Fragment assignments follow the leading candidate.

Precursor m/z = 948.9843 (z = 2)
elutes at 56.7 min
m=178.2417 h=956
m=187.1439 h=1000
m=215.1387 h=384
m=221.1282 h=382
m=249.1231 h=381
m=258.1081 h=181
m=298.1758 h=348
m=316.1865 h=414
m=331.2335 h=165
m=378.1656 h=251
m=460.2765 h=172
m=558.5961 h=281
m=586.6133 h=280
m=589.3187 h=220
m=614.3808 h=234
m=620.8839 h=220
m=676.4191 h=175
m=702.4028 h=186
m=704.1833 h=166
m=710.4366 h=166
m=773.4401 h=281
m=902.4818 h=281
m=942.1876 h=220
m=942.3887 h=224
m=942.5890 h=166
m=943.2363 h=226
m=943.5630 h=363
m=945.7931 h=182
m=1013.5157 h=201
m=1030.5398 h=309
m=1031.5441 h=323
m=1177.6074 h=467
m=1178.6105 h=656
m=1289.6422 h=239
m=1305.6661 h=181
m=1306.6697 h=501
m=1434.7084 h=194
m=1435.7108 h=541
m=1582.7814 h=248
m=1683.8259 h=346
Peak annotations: 187.1439 (a2); 1178.6105 (y10 M+1); 1177.6074 (y10); 316.1865 (b3); 215.1387 (b2); 298.1758 (b3-H2O); 1031.5441 (y9 M+1); 1030.5398 (y9); 773.4401 (y7); 902.4818 (y8); 378.1656 (internal TFE); 589.3187 (y5); 1013.5157 (y9-NH3); 1434.7084 (y12); 702.4028 (y6); 1305.6661 (y11); 460.2765 (y4); 331.2335 (y3)
Rank 1: TITFEQFQEALEELAK (99%)
Mods: none
Elemental formula: C86H133N19O29
Calculated monoisotopic mass: 1895.9517 Da
Cleavages seen: 12 of 15
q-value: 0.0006
Protein: Tubulin polymerization-promoting protein (TPPP, O94811)
Protein positions: 110-125
Neutral mass: 1895.954 Da
Order taken from the database: T1-I2, L14-K16

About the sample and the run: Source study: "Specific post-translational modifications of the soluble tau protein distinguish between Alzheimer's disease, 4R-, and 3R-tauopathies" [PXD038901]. Derived from Homo sapiens. Conditions of this sample: material: post mortem brain cortex. Proteolytic enzyme: trypsin. MS instrument: Orbitrap Fusion Lumos | fragmentation: HCD.